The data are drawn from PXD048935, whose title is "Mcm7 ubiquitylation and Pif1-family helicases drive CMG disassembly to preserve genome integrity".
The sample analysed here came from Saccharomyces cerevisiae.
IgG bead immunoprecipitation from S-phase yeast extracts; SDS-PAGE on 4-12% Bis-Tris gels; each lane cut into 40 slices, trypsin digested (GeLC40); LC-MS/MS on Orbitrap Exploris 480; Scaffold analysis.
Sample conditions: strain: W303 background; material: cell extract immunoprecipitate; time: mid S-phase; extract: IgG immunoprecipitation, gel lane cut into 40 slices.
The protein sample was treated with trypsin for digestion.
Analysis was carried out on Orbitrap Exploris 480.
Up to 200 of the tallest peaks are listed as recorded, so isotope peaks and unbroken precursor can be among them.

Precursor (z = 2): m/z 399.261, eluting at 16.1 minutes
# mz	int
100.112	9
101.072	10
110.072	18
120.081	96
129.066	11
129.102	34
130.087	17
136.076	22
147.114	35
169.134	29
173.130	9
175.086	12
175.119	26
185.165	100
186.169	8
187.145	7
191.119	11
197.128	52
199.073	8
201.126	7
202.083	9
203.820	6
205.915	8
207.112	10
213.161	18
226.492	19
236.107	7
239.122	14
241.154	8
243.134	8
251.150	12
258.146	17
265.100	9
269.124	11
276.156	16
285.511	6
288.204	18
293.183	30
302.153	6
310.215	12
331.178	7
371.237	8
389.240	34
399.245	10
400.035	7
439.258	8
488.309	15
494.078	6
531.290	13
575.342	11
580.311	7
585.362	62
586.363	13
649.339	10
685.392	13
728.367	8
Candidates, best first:
* LVPVIEK (98%)
Molecular formula: C38H68N8O10; Calculated mass: 796.5058 Da; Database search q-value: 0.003; Source protein: ATP-dependent RNA helicase HCA4 (HCA4, P20448); Protein's organism: Saccharomyces cerevisiae
Fragment assignments: {"129.102": "y1-H2O", "130.087": "y1-NH3", "147.114": "y1", "185.165": "a2", "186.169": "a2 iso1", "213.161": "b2", "258.146": "y2-H2O", "276.156": "y2", "293.183": "y5^2", "310.215": "b3", "389.240": "y3", "439.258": "int(PVIE)", "488.309": "y4", "585.362": "y5", "586.363": "y5 iso1"}